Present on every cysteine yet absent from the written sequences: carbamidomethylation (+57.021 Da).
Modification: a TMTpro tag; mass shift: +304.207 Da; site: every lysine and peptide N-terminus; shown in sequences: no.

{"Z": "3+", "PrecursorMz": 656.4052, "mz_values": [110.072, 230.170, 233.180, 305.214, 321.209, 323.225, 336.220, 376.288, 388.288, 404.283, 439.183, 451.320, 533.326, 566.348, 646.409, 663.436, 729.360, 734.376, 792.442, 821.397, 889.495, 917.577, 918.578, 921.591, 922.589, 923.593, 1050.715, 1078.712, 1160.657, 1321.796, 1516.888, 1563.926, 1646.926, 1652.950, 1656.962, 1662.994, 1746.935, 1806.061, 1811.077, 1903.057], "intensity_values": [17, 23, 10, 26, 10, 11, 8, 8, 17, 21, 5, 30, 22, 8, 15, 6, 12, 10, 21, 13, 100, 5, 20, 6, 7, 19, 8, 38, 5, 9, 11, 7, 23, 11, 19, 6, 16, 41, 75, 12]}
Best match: VEIKPPEDK
ID confidence: firm
PTMs: only the fixed ones | Formula: C71[13C]21H154N14[15N]6O25 | Calculated mass: 1966.1921 Da | Mass error: +0.9 ppm | Bond coverage: 7 of 8 | Observed mass: 1966.194 Da | Residues whose order the peaks leave open: P6-E7
Assignments: 305.21 is tag ion | 376.29 is a1 | 404.28 is b1 | 439.18 is PPED internal | 451.32 is y1 | 533.33 is b2 | 566.35 is y2 | 646.41 is b3 | 792.44 is y4 | 889.50 is y5 | 1050.72 is a4 | 1078.71 is b4 | 1321.80 is y6 | 1516.89 is b8 | 1563.93 is y8

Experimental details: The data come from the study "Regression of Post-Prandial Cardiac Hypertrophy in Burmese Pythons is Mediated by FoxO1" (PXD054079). The sample was taken from Python bivittatus. The sample: material: heart ventricle tissue; mixed: pooled feeding timepoints (TMT multiplex). Peptides were produced with trypsin as the protease. For these measurements the instrument was Q Exactive HF-X. Where isotope peaks gave a fragment's charge, it was converted to its singly charged m/z.